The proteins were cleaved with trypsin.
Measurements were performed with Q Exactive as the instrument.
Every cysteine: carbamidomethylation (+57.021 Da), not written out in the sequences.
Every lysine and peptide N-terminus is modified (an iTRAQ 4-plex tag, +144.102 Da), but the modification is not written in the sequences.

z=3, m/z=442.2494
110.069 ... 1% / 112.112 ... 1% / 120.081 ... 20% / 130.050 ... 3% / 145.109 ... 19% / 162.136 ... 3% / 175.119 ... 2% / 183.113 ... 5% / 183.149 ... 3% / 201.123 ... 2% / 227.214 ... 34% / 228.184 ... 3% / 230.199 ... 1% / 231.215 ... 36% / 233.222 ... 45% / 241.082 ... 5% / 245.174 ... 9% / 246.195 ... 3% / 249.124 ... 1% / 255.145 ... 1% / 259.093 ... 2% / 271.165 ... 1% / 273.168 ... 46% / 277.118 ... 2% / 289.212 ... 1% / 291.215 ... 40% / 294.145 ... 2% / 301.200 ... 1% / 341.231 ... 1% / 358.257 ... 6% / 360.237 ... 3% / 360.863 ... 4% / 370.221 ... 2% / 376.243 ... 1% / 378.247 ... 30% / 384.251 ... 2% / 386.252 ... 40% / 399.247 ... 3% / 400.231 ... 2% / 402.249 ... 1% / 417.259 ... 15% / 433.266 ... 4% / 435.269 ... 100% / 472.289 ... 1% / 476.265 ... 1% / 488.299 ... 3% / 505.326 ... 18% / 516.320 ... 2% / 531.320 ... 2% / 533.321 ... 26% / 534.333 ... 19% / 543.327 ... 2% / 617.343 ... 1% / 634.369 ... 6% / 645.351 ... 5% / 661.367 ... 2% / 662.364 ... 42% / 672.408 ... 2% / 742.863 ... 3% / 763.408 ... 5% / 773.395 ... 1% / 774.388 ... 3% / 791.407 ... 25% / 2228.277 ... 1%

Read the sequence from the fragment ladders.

Precursor neutral mass is 1323.726 Da (m/z 442.2494, charge state 3+).

In the y series, reading runs from the C-terminus and begins at water plus a proton (19.018):
y1 291.215: +272.197 = K(+144.10)
y2 378.247: +87.032 = S
y3 435.269: +57.022 = G
y4 534.333: +99.064 = V
Going from the last y ion to the whole peptide (MH+): 790.40 = unidentified residues

b ladder (N-terminus first), start = proton (1.007):
b1 273.168: +272.161 = Q with the terminal +144.10
b2 386.252: +113.084 = L/I
b3 533.321: +147.069 = F
b4 662.364: +129.043 = E
b5 791.407: +129.043 = E

matched_peptide = QLFEEVGSK; calculated_mass = 1323.728 Da. Caveat: nothing in these steps tells L from I.

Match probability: 99%
Ion assignments: 291.215: y1, 378.247: y2, 435.269: y3, 534.333: y4, 273.168: b1, 386.252: b2, 533.321: b3, 662.364: b4, 791.407: b5, 360.237: y2-H2O, 417.259: y3-H2O, 773.395: b5-H2O, 774.388: b5-NH3, 245.174: a1, 358.257: a2, 505.326: a3, 634.369: a4, 763.408: a5, 241.082: int. EE-H2O, 249.124: int. FE-CO, 259.093: int. EE, 277.118: int. FE, 120.081: Imm-F, 145.109: tag ion